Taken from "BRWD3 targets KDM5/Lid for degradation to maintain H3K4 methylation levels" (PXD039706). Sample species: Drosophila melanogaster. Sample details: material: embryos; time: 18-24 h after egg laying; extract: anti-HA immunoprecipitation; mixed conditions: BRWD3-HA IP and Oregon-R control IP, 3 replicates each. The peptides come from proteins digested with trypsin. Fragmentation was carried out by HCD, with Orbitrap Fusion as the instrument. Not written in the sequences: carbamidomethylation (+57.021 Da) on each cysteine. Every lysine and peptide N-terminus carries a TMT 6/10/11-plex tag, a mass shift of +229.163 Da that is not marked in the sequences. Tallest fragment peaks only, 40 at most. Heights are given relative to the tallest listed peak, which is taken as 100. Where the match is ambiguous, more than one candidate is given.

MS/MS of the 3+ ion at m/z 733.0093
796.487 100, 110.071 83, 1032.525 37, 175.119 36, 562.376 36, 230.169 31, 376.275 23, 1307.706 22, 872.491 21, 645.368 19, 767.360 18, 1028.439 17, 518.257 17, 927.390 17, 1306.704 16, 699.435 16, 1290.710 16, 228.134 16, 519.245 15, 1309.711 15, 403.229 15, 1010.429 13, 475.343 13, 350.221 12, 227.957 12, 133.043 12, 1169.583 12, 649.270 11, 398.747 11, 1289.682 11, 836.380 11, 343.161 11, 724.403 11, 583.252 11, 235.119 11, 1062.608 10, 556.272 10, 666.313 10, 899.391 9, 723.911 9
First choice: ECFTCTHCNITLAGQR [99%]
PTMs: only the fixed ones
Calculated monoisotopic mass: 2196.0077 Da
Mass error: -0.7 ppm
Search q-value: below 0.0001
Organism: Drosophila melanogaster
Measured neutral mass: 2196.006 Da
Order not shown by the fragments: E1-C2, N9-I10, T11-Q15
Marked peaks: 110.07: imm(H), 133.04: imm(C(cam)), 175.12: y(1), 230.17: tag ion, 519.25: b(2), 583.25: b(7)^2+, 645.37: y(6), 666.31: b(3), 767.36: b(4), 872.49: y(8), 899.39: a(5), 927.39: b(5), 1010.43: b(6)-H2O, 1028.44: b(6), 1032.53: y(9), 1169.58: y(10)